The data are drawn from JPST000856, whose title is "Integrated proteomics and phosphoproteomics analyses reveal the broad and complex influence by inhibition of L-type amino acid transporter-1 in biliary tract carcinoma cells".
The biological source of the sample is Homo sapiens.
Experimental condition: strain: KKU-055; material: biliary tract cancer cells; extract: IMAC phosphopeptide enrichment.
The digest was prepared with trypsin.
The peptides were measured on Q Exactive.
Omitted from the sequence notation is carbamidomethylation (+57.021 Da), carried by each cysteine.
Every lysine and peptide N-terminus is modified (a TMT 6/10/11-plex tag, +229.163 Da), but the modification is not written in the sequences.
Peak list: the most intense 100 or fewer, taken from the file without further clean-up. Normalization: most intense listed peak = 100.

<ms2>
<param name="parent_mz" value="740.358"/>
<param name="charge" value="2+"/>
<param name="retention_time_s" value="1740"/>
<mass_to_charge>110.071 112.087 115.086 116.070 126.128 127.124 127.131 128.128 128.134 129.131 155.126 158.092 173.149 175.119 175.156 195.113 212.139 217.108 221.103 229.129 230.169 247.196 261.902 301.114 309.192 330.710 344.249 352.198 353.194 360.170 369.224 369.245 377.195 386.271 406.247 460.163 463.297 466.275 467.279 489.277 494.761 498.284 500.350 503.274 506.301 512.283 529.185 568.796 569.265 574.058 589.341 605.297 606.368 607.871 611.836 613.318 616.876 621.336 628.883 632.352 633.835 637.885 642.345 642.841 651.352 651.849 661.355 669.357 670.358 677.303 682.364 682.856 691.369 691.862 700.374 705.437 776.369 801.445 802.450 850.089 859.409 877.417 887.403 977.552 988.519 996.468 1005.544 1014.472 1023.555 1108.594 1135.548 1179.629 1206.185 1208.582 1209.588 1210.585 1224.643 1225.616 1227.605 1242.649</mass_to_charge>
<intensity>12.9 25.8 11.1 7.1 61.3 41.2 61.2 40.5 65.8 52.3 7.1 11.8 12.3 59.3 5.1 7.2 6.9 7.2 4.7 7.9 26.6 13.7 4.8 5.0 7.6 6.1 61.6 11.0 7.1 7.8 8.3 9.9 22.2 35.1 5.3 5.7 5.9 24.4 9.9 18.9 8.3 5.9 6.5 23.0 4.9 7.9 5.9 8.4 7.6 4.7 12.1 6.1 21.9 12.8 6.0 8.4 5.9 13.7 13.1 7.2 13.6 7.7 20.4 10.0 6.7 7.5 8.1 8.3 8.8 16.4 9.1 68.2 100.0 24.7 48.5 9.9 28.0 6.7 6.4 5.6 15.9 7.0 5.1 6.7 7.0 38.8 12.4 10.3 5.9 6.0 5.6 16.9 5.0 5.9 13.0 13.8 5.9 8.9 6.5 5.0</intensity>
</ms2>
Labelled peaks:
175.12,y1
377.20,y3
677.30,y7
776.37,y8
386.27,b1
158.09,y1-NH3
229.13,y2-NH3
360.17,y3-NH3
859.41,y9-H3PO4
996.47,y10-H3PO4
506.30,b2-NH3
606.37,b3-H3PO4
705.44,b4-H3PO4
1005.54,b8-H3PO4
503.27,b8-H3PO4++
568.80,b9-H3PO4++
691.37,p-H3PO4++
301.11,internal GGGE
110.07,imm H
112.09,imm R-NH3
230.17,tag ion
126.13,reporter
127.12,reporter
127.13,reporter
128.13,reporter
128.13,reporter
129.13,reporter
Putative peptide: RHT(ph)VGGGEMAR - 99%
PTMs: phosphorylation on T3
Elemental formula: C54[13C]4H100N20[15N]O20PS
Calculated monoisotopic mass: 1478.7016 Da
Matched intensity: 51%
Cleavages seen: 5 of 10
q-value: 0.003
Protein: Proline-rich protein 14 (PRR14, Q9BWN1)
Location: 361-371
Residues the ladder does not order: H2-T3, G5-E8, M9-A10